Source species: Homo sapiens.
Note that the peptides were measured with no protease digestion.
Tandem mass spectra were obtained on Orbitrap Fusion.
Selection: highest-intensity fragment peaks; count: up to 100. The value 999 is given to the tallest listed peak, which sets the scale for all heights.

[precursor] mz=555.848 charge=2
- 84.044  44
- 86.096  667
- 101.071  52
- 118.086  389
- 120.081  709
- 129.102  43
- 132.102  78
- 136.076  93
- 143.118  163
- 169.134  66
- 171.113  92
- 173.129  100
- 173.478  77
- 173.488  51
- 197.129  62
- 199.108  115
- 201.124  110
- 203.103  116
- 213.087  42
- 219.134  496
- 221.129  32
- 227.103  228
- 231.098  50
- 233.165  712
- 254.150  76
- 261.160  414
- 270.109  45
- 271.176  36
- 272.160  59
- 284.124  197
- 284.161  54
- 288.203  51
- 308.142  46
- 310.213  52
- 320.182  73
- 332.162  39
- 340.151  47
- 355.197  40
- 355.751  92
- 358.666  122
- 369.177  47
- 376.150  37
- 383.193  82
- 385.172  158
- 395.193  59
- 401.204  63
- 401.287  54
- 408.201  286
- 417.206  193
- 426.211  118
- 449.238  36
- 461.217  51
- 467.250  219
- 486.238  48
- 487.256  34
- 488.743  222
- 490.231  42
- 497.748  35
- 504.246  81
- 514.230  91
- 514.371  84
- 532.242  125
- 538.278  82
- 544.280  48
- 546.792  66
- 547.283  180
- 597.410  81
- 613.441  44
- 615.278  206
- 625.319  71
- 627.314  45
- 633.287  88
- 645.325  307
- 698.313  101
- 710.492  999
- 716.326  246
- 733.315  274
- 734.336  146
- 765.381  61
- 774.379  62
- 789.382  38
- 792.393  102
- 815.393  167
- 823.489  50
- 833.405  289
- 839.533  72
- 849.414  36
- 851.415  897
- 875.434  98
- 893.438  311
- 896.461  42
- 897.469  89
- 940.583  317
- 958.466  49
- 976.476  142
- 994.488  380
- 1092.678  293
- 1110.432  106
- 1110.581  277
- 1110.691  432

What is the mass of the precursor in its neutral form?
With 1.00728 as the proton mass, (m/z − 1.00728) × 2 = 1109.681 Da.

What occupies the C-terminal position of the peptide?
It is leucine or isoleucine (L/I).

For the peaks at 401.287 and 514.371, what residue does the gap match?
Peak-to-peak difference 113.084; matches leucine or isoleucine (L/I), residue mass 113.084.

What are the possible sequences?
* GLTEPVLIRL (99%)

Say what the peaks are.
132.102 (y1); 288.203 (y2); 401.287 (y3); 514.371 (y4); 613.441 (y5); 710.492 (y6); 355.751 (y6^2); 839.533 (y7); 940.583 (y8); 171.113 (b2); 272.160 (b3); 401.204 (b4); 823.489 (b8); 271.176 (y2-NH3); 254.150 (b3-H2O); 383.193 (b4-H2O); 143.118 (a2); 1110.691 (parent); 84.044 (imm. E-H2O); 86.096 (imm. L/I)
Likely also present: FIPEGTFTTV/2 at m/z 556.29, with 118.086 (y1); 219.134 (y2); 261.160 (b2); 320.182 (y3); 467.250 (y4); 487.256 (b4); 544.280 (b5); 625.319 (y6); 645.325 (b6); 792.393 (b7); 851.415 (y8); 893.438 (b8); 994.488 (b9)